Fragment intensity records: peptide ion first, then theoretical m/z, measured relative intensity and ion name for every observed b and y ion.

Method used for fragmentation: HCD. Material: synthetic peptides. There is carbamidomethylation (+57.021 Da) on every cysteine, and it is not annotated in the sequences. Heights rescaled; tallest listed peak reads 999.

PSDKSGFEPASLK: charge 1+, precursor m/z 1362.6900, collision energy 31
300.119 | 90 <b3+>
347.229 | 70 <y3+>
428.214 | 200 <b4+>
515.246 | 70 <b5+>
515.319 | 999 <y5+>
572.267 | 60 <b6+>
644.361 | 210 <y6+>
719.336 | 180 <b7+>
791.430 | 90 <y7+>
848.378 | 969 <b8+>
935.483 | 270 <y9+>
945.431 | 60 <b9+>
1016.468 | 180 <b10+>
1063.578 | 270 <y10+>
1103.500 | 130 <b11+>
1178.605 | 90 <y11+>
1216.584 | 330 <b12+>
1265.637 | 50 <y12+>

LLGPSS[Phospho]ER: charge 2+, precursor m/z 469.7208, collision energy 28
175.119 | 50 <y1+>
227.175 | 380 <b2+>
284.197 | 90 <b3+>
304.162 | 80 <y2+>
328.126 | 210 <y5++>
356.637 | 280 <y6++>
413.179 | 140 <y7++>
471.160 | 30 <y3+>
558.192 | 50 <y4+>
655.245 | 130 <y5+>
712.266 | 999 <y6+>
825.350 | 130 <y7+>

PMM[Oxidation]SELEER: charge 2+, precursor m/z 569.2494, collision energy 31
175.119 | 494 <y1+>
229.101 | 591 <b2+>
304.162 | 215 <y2+>
376.136 | 279 <b3+>
433.204 | 183 <y3+>
455.203 | 86 <y7++>
520.723 | 236 <y8++>
546.288 | 365 <y4+>
675.331 | 290 <y5+>
762.363 | 999 <y6+>
909.398 | 924 <y7+>
1040.439 | 526 <y8+>

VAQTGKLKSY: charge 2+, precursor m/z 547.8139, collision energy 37
171.113 | 659 <b2+>
182.081 | 739 <y1+>
269.113 | 699 <y2+>
299.171 | 270 <b3+>
319.697 | 130 <y5++>
397.208 | 599 <y3+>
398.732 | 200 <y7++>
462.761 | 130 <y8++>
498.280 | 330 <y9++>
510.292 | 290 <y4+>
638.387 | 200 <y5+>
695.409 | 689 <y6+>
698.420 | 190 <b7+>
796.456 | 999 <y7+>
826.515 | 70 <b8+>
924.515 | 190 <y8+>